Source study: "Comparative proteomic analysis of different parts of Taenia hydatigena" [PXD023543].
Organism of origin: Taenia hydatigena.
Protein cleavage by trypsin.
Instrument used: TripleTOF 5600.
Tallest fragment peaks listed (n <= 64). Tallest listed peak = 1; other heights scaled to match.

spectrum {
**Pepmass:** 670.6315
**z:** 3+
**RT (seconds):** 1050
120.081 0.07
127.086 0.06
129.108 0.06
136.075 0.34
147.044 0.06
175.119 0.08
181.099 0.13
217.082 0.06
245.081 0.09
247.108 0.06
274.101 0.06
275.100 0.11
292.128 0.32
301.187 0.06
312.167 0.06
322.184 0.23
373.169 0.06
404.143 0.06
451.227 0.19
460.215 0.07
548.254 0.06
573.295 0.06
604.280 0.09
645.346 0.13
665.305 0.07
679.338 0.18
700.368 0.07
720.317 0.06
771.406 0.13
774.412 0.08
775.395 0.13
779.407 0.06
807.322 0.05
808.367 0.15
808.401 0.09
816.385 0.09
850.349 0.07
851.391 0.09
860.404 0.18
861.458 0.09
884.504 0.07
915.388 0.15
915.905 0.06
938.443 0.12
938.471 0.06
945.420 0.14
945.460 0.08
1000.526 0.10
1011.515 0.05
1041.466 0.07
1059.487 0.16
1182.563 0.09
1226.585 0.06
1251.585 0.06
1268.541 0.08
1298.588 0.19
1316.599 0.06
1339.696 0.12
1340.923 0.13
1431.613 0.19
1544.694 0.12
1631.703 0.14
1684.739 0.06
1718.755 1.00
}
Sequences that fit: {"YQSSIDEQNHELDEFR": "near certain, 99%"}
Modified residues: none; Molecular formula: C85H124N24O33; Intensity explained: 50%; Neutral mass: 2008.873 Da; Residues the ladder does not order: Y1-Q2, E7-Q8, H10-E11, L12-D13
Peak identities: y14 at 1718.755 | Y immonium at 136.075 | b2 at 292.128 | y2 at 322.184 | y11 at 1431.613 | y10-H2O at 1298.588 | y3 at 451.227 | y5 at 679.338 | y8 at 1059.487 | y15-NH3 2+ at 915.388 | y13 at 1631.703 | y12 at 1544.694 | b2-NH3 at 275.100 | y1 at 175.119 | y7 at 945.460 | y8-H2O at 1041.466 | F immonium at 120.081 | y4-H2O at 548.254 | y10 at 1316.599